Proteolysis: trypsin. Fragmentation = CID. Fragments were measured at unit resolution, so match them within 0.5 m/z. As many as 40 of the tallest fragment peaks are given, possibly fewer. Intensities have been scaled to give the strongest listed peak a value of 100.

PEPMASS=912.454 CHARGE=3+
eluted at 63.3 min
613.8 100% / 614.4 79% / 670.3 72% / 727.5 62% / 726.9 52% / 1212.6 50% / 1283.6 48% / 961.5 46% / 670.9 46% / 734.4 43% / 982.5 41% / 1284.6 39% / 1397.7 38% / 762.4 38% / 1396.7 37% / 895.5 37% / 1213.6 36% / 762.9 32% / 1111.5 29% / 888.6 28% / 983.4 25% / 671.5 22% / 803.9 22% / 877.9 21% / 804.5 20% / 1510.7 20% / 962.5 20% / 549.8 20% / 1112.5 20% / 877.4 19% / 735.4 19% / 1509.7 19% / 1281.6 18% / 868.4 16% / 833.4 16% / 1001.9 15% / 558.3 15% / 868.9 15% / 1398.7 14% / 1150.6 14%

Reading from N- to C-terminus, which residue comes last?
R (arginine).

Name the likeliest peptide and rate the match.
- [TMTpro]-NAEDVQHQILATESSNQEYVR	very high, 99%

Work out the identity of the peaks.
mz,ion
895.5,y_7
982.5,y_8
1111.5,y_9
1212.6,y_10
1283.6,y_11
1396.7,y_12
1509.7,y_13
1001.9,y_17++
734.4,b_4
833.4,b_5
961.5,b_6
549.8,b_7++
613.8,b_8++
670.3,b_9++
726.9,b_10++
762.4,b_11++
877.9,b_13++
1281.6,b_20++
803.9,b_12-H2O++
868.4,b_13-H2O++
735.4,b_4 isotope
962.5,b_6 isotope
983.4,y_8 isotope
1112.5,y_9 isotope
1213.6,y_10 isotope
1284.6,y_11 isotope
1397.7,y_12 isotope
1510.7,y_13 isotope

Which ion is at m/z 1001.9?
m/z 1001.9 is due to y_17++, that is, the last 17 residues (VQHQILATESSNQEYVR), charge 2+.